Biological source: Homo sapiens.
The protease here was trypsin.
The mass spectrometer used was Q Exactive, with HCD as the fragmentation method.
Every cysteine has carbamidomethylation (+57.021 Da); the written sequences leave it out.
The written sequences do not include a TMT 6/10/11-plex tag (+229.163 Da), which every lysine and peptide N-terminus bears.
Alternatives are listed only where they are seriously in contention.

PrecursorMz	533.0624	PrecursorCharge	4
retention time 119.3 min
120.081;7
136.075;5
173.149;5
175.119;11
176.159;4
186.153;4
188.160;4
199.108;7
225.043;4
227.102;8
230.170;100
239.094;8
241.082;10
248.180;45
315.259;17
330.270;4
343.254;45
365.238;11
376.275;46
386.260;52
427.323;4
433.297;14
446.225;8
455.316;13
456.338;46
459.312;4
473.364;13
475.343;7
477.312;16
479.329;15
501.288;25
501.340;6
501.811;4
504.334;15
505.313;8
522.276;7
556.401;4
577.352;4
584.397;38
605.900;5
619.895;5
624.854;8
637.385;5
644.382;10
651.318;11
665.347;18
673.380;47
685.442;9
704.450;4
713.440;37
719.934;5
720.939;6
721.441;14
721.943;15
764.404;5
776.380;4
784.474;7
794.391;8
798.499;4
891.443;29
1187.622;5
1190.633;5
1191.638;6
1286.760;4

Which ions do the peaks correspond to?
y1 376.275, y2 505.313, y3 665.347, y4 794.391, y5 891.443, y5++ 446.225, y6++ 624.854, y7++ 673.380, b1 343.254, b2 456.338, b3 584.397, b4 713.440, b5 784.474, b7++ 619.895, y4-H2O 776.380, a1 315.259, a3 556.401, a4 685.442, int(PE-CO) 199.108, int(PE) 227.102, int(PK-CO) 427.323, int(PK) 455.316, whole tag 230.170

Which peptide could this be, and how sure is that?
LIQEAPKPECEK (prob. 99%)